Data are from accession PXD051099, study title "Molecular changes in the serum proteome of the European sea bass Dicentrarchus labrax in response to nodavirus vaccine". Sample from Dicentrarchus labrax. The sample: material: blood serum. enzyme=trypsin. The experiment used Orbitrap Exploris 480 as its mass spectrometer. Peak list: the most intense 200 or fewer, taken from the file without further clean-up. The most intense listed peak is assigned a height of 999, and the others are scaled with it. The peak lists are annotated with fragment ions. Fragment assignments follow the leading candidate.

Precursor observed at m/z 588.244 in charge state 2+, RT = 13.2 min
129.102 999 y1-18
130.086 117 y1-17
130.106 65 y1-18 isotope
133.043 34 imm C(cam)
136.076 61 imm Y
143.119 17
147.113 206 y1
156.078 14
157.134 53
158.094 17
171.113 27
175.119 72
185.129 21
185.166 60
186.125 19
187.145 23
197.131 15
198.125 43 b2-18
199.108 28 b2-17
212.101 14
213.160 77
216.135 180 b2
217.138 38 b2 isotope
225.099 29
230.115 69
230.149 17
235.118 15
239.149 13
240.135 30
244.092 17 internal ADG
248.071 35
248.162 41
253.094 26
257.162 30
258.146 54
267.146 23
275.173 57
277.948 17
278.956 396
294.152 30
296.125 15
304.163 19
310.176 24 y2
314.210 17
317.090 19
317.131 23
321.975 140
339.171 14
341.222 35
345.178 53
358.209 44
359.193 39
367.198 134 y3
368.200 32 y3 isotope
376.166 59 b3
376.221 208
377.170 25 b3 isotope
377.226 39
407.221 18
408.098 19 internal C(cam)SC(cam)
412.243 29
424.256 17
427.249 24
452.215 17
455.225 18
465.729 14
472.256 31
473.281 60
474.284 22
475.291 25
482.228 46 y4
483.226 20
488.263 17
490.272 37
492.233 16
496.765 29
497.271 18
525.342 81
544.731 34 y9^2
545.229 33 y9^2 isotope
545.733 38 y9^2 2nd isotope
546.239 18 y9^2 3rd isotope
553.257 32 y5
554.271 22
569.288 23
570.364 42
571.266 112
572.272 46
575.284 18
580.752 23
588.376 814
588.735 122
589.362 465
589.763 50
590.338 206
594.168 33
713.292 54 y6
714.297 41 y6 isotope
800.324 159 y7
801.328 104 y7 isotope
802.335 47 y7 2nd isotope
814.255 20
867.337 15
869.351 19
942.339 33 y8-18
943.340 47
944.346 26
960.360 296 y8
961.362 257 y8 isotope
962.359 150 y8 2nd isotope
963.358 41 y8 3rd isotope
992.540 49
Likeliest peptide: SKC(cam)SC(cam)ADGYK
Estimated probability: 0.99
PTMs: carbamidomethylation on C3 and carbamidomethylation on C5
Monoisotopic mass: 1174.4747 Da
Matched intensity: 43%